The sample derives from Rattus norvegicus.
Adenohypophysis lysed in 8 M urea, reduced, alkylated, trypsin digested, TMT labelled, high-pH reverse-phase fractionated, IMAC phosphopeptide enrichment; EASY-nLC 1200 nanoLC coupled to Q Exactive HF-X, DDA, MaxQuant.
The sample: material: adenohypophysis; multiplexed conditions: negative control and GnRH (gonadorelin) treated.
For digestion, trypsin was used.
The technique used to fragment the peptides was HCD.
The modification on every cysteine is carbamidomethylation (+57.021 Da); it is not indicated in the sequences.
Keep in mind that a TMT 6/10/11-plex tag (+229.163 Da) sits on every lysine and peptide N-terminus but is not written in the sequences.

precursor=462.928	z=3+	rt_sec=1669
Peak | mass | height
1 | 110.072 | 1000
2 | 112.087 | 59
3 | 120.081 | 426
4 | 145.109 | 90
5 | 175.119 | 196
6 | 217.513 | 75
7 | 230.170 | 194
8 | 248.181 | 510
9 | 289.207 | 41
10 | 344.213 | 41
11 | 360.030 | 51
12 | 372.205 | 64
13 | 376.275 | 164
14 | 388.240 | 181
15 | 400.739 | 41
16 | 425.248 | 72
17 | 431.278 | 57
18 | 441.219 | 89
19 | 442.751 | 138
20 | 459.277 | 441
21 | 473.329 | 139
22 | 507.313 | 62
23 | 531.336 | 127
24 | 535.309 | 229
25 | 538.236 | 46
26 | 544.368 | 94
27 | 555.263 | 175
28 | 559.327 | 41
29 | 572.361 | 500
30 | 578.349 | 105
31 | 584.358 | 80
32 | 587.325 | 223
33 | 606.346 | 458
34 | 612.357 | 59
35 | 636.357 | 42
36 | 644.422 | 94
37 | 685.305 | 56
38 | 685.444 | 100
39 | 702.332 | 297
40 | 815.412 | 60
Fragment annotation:
immonium H: 110.072
immonium R-NH3: 112.087
immonium F: 120.081
y_1: 175.119
cleaved tag: 230.170
b_2: 388.240
a_3: 431.278
y_3: 441.219
b_3: 459.277
y_4-NH3: 538.236
a_4: 544.368
y_4: 555.263
b_4: 572.361
y_5-NH3: 685.305
b_5: 685.444
y_5: 702.332
y_6: 815.412
Assignment: GTALIFNHER (almost certain, 99%)
PTMs: only the fixed ones; Bond coverage: 7 of 9; Source protein: Caspase-6 (Casp6, O35397); Position in protein: 28-37; Organism: Rattus norvegicus; Order not fixed by the main ion series: G1-T2, H8-E9